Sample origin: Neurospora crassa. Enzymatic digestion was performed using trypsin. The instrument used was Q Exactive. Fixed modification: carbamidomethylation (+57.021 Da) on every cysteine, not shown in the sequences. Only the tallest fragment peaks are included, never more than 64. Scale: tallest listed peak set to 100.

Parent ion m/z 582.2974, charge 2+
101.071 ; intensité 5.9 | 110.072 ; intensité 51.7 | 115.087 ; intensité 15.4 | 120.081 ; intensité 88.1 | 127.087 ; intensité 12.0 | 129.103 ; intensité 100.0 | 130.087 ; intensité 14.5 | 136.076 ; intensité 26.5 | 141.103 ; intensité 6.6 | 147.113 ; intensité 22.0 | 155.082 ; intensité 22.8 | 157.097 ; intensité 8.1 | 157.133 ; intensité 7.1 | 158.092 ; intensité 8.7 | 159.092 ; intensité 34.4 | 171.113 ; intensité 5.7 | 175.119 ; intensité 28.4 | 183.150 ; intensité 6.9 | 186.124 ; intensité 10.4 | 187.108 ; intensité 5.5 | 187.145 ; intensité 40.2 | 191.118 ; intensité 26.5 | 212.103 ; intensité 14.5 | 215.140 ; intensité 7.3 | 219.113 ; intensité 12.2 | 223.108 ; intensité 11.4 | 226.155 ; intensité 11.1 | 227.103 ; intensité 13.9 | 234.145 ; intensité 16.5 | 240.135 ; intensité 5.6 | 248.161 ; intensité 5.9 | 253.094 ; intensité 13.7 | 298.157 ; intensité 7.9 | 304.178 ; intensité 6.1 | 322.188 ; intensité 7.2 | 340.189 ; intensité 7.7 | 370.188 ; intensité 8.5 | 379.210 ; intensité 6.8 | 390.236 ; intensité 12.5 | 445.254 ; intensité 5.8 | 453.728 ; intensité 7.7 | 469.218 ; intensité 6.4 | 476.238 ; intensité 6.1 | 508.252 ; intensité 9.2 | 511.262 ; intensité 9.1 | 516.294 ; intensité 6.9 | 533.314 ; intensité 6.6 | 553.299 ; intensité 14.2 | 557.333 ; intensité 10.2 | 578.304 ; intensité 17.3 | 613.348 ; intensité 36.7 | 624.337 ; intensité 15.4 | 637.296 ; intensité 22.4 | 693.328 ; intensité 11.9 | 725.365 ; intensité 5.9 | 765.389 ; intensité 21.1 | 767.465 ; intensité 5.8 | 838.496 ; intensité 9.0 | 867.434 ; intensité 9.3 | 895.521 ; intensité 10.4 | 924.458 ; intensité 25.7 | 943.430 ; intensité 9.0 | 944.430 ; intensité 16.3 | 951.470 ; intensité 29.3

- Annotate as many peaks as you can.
  147.113 y1 +K, 234.145 y2 +S, 390.236 y4 +GV, 553.299 y5 +Y, 624.337 y6 +A, 867.434 y8 +GW, 924.458 y9 +G, 511.262 y10++ +P, 240.135 b3 +AAP, 129.103 y1-H2O, 130.087 y1-NH3, 453.728 y9-H2O++, 115.087 a2, 212.103 int(PGG), 469.218 int(PGGWA), 136.076 imm Y, 159.092 imm W

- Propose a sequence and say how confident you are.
  AAPGGWAYGVSK
Conf.: 0.99

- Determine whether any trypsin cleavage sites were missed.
  None.

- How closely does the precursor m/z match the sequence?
  The computed m/z is 582.2958; the error is therefore +2.7 ppm.

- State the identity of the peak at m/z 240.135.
  The ion observed at m/z 240.135 is b3. It represents the first 3 residues (AAP), charge 1+.

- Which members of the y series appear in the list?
  y1, y2, y4, y5, y6, y8, y9 and y10.